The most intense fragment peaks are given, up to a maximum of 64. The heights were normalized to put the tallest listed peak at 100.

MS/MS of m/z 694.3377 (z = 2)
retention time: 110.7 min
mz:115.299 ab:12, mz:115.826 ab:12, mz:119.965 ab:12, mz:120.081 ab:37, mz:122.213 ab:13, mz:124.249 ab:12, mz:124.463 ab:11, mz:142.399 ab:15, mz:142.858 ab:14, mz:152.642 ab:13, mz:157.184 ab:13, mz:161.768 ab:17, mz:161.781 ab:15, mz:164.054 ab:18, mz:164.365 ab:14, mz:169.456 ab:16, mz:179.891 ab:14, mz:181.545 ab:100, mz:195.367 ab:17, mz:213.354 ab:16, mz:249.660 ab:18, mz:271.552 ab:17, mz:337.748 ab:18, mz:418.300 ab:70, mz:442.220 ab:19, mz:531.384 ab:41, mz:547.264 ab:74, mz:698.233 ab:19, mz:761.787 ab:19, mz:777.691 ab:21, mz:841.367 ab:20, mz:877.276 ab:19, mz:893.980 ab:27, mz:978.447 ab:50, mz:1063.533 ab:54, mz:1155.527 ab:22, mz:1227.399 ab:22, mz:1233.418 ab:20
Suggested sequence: RFNEFM[Oxidation]SNILT
How sure: toss-up, 45%
Explained peaks: [(120.08, "imm F"), (547.26, "b4"), (841.37, "b6"), (978.45, "b8-CH4SO"), (1155.53, "b9")]

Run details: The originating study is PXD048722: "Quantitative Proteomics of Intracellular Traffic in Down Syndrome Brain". The sample comes from Mus musculus. The digesting enzyme was trypsin. For these measurements the instrument was Orbitrap Fusion.